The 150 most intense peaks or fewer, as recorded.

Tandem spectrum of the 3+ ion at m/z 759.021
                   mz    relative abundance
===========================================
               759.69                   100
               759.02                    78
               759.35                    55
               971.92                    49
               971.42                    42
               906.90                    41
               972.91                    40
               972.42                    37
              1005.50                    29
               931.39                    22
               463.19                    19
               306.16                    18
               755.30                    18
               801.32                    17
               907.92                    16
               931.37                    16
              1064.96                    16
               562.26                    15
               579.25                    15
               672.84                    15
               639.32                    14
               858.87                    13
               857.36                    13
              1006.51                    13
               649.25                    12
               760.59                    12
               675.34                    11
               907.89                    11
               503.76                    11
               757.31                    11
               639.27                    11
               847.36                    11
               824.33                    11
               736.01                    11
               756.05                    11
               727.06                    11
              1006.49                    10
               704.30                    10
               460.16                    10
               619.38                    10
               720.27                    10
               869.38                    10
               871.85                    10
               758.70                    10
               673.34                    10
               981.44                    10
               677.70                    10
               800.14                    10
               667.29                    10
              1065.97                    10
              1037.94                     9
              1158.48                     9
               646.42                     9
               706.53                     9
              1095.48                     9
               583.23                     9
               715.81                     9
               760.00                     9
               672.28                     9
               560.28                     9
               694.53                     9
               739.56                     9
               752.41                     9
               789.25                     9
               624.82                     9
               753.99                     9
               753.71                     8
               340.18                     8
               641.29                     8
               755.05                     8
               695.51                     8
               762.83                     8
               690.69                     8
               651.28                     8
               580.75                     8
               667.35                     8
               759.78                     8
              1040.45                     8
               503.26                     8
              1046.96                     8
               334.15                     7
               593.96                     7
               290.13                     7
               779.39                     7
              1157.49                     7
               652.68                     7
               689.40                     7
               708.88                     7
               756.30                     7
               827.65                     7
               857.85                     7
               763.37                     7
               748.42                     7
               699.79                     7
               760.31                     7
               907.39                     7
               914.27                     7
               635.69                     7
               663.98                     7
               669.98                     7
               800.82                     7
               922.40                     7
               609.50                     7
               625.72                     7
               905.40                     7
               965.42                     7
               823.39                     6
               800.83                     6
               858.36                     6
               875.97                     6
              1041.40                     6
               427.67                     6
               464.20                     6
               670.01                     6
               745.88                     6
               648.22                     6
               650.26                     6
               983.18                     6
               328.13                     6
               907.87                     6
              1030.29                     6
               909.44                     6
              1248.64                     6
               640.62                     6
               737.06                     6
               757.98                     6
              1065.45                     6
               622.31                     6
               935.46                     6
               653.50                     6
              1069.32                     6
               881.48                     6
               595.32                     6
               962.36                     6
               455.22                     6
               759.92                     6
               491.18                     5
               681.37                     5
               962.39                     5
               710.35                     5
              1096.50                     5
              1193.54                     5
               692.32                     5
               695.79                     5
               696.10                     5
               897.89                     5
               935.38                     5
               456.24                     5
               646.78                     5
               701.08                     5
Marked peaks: 503.26 [y8++]; 579.25 [b9++]; 651.28 [b5-H2O]; 672.84 [y11++]; 673.34 [y11++ 13C]; 759.02 [p+++]; 759.35 [p+++ 13C]; 759.69 [p+++ 13C2]; 931.39 [b7]; 1005.50 [y8]; 1157.49 [b9]
ID: RDAYYFDPEIPKDDLDFR [0.60]; anything else [0.40]

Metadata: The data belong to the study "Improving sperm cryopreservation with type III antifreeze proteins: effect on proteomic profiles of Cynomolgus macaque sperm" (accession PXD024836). Conditions of this sample: organism: Macaca fascicularis; material: sperm. Digestion: trypsin. The instrument was timsTOF Pro.